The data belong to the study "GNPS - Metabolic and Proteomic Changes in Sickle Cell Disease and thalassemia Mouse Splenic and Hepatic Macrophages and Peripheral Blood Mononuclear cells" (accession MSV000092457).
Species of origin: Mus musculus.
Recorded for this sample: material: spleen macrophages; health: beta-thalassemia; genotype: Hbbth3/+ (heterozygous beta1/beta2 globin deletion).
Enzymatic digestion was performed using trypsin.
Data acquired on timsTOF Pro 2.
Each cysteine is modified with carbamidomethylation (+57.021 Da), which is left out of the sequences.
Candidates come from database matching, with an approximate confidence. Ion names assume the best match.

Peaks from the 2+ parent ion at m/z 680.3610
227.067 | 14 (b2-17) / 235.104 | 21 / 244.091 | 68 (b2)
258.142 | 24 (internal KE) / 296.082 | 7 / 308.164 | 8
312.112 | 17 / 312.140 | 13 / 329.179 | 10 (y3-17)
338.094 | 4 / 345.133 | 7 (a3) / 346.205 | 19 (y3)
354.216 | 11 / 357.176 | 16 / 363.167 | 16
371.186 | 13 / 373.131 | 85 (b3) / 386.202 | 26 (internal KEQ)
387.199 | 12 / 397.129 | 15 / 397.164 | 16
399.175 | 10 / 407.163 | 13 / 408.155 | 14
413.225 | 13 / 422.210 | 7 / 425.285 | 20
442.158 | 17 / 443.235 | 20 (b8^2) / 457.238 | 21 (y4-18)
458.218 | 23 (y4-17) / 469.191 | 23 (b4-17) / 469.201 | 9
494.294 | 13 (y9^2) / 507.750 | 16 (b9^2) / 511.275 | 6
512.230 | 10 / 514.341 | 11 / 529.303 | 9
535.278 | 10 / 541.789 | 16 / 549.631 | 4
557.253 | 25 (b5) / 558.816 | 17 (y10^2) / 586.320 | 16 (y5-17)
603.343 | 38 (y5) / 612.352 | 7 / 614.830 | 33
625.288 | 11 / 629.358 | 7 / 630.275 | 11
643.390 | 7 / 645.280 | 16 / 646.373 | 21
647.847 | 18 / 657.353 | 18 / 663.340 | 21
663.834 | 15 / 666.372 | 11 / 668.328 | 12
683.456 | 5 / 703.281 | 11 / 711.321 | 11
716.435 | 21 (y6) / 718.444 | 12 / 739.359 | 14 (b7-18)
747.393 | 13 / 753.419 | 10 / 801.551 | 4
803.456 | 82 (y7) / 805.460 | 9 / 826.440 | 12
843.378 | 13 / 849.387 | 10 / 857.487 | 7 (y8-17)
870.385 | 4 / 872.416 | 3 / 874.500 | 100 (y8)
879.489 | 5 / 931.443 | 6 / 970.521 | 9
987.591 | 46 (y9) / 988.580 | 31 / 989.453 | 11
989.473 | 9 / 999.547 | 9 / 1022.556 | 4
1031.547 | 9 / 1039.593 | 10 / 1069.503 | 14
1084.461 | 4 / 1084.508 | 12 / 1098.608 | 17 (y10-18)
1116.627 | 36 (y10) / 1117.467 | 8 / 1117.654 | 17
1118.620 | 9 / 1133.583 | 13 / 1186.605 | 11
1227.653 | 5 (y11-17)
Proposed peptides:
  DQELASLKEQAK, 99%
Chemical formula: C57H98N16O22
Error: +2.4 ppm
Explained intensity: 48%
Backbone bonds with an ion: 8 of 11
Source protein: Nuclear mitotic apparatus protein 1 (Numa1, E9Q7G0)
Species: Mus musculus
Observed mass: 1358.707 Da